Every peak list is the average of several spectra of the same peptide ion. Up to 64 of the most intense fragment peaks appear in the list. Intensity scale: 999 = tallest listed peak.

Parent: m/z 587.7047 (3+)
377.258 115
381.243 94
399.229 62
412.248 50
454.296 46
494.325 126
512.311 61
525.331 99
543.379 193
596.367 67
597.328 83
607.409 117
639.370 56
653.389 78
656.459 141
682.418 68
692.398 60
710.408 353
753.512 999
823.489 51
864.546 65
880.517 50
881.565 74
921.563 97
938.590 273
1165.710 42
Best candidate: VALLGAAGGIGQPLGLLIK
Match probability: 99%
Modified residues: none
Molecular formula: C82H145N21O21
Theoretical neutral mass: 1760.0924 Da
Explained intensity: 91%
Cleavages seen: 10 of 18
Matched peaks: 377.258 -> y7 2+, 381.243 -> int. PLGL, 454.296 -> b5, 494.325 -> int. PLGLL, 525.331 -> b6, 543.379 -> y5, 596.367 -> b7, 607.409 -> int. PLGLLI, 653.389 -> b8, 656.459 -> y6, 682.418 -> a9, 692.398 -> b9-H2O, 710.408 -> b9, 753.512 -> y7, 823.489 -> b10, 864.546 -> y8-NH3, 880.517 -> b11, 881.565 -> y8, 921.563 -> y9-NH3, 938.590 -> y9, 1165.710 -> y12

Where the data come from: The sample under study is from Zea mays. Precursor fragmentation: CID.